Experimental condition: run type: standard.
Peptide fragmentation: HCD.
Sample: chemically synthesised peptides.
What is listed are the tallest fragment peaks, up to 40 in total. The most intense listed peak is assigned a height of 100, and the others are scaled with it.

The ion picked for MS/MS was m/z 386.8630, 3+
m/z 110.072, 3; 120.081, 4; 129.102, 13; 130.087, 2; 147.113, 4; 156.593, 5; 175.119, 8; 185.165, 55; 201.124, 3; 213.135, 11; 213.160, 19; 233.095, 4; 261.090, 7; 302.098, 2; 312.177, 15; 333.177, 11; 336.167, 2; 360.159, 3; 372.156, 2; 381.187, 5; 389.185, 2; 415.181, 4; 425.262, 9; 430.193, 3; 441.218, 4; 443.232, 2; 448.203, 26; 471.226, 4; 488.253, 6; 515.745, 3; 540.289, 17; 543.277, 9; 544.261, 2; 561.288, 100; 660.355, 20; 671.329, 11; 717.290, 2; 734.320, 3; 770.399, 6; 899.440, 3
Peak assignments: imm(H) = 110.072, y2^2+ = 156.593, y1 = 175.119, y3^2+ = 213.135, y2 = 312.177, y5^2+ = 336.167, int. MEV = 360.159, b3-NH3 = 372.156, prec-NH3^3+ = 381.187, b3 = 389.185, y3 = 425.262, y7-H2O^2+ = 441.218, b4-NH3 = 471.226, b4 = 488.253, y8^2+ = 515.745, y4 = 540.289, y5 = 671.329, b6-NH3 = 717.290, b6 = 734.320, y6 = 770.399, y7 = 899.440
Top candidate: KMEVMDLHR
Match confidence: near certain, 99%
Modified residues: none; Molecular formula: C48H83N15O14S2; Theoretical neutral mass: 1157.5685 Da; Order taken from the database: none